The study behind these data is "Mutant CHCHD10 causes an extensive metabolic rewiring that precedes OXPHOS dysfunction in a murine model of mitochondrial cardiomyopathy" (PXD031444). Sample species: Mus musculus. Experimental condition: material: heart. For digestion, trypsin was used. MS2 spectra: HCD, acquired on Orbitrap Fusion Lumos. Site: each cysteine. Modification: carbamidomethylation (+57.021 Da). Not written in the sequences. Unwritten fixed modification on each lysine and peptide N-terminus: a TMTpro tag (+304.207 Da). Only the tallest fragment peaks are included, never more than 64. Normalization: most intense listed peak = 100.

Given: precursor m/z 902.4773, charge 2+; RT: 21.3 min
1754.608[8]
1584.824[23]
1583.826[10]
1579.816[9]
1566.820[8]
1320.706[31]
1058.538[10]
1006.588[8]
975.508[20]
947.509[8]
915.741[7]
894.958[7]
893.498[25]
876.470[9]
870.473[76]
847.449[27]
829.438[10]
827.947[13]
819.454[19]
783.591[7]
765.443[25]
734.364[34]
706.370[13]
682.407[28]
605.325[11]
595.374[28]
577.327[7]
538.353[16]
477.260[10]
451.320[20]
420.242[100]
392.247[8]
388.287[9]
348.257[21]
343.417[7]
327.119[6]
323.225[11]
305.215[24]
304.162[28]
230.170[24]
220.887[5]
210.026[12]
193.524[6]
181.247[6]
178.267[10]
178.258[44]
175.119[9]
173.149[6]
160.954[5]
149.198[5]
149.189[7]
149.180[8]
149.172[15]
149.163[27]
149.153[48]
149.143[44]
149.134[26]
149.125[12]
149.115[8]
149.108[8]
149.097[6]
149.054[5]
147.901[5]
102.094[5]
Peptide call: N[+0.9840]GQEIQM[+15.9949]SGSK
Probability correct: 0.99
Alternative assignments: none found
Modifications: deamidation on N1 and oxidation on M7
Theoretical neutral mass: 1802.9330 Da
Bonds covered: 10 of 10
Precursor neutral mass: 1802.940 Da
Interpreted peaks:
y1 +K: 451.320
y2 +S: 538.353
y3 +G: 595.374
y4 +S: 682.407
y5 +M[+15.9949]: 829.438
b1 +N[+0.9840]: 420.242
b2 +G: 477.260
b3 +Q: 605.325
b4 +E: 734.364
b5 +I: 847.449
b6 +Q: 975.508
y5-CH4SO: 765.443
y6-CH4SO: 893.498
y7-CH4SO: 1006.588
y10-CH4SO: 1320.706
b7-CH4SO: 1058.538
a1: 392.247
a3: 577.327
a4: 706.370
a5: 819.454
a6: 947.509
p-CH4SO++: 870.473
cleaved tag: 305.215